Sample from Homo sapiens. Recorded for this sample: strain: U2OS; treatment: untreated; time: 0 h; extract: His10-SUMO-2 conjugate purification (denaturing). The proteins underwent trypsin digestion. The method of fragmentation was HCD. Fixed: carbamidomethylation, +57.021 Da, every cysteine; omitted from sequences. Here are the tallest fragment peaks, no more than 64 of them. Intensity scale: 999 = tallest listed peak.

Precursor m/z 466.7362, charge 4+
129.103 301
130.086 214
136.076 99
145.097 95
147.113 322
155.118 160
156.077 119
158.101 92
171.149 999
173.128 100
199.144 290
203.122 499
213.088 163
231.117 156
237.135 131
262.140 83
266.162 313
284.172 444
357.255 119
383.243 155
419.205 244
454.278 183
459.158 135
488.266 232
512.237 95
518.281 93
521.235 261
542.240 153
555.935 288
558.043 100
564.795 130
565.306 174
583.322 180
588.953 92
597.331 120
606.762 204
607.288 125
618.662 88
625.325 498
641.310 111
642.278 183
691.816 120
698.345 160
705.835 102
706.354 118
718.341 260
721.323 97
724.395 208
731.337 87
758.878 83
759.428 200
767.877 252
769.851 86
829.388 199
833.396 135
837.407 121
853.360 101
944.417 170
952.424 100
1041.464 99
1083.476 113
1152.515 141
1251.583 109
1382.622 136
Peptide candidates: {"VVMVTRHPDMDEAVHK": 0.99}
Modifications: none; Elemental formula: C79H130N24O24S2; Precursor error: +1.4 ppm; Bond coverage: 13 of 15; Protein match: SH3 and multiple ankyrin repeat domains protein 1 (SHANK1, Q9Y566); Observed mass: 1862.916 Da
Identified fragments: [(129.103, "y1-H2O"), (130.086, "y1-NH3"), (147.113, "y1"), (171.149, "a2"), (199.144, "b2"), (203.122, "int(VM-CO)"), (213.088, "int(PD)"), (231.117, "int(VM)"), (237.135, "int(VH)"), (266.162, "y2-H2O"), (284.172, "y2"), (383.243, "y3"), (454.278, "y4"), (459.158, "int(PDMD)"), (488.266, "int(MVTR)"), (512.237, "y9-H2O(2+)"), (518.281, "b9(2+)"), (521.235, "y9(2+)"), (555.935, "y14(3+)"), (565.306, "y5-H2O"), (583.322, "y5"), (588.953, "y15(3+)"), (641.310, "b11(2+)"), (698.345, "y6"), (705.835, "b12(2+)"), (718.341, "y12(2+)"), (758.878, "y13-H2O(2+)"), (767.877, "y13(2+)"), (829.388, "y7"), (833.396, "y14(2+)"), (944.417, "y8"), (1041.464, "y9")]